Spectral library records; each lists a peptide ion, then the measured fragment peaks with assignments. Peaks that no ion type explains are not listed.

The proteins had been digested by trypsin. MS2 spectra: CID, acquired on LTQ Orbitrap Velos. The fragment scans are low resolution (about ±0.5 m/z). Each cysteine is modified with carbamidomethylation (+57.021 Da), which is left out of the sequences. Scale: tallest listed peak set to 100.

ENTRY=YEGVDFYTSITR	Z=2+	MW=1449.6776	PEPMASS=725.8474
258.3/9% y2-H2O
265.2/20% a2
276.1/15% y2
293.1/39% b2
350.1/31% b3
421.2/29% a4
449.3/20% b4
476.3/28% y4
564.2/30% b5
565.2/10% b5 isotope
577.3/53% y5
578.5/17% y5 isotope
693.2/10% b6-H2O
717.1/29% parent-H2O++
740.4/64% y6
741.5/20% y6 isotope
874.4/15% b7
887.5/46% y7
888.5/17% y7 isotope
1002.5/100% y8
1003.5/61% y8 isotope
1044.5/9% b9-H2O
1158.6/65% y10
1159.6/36% y10 isotope
//
Certainty: confident, 99%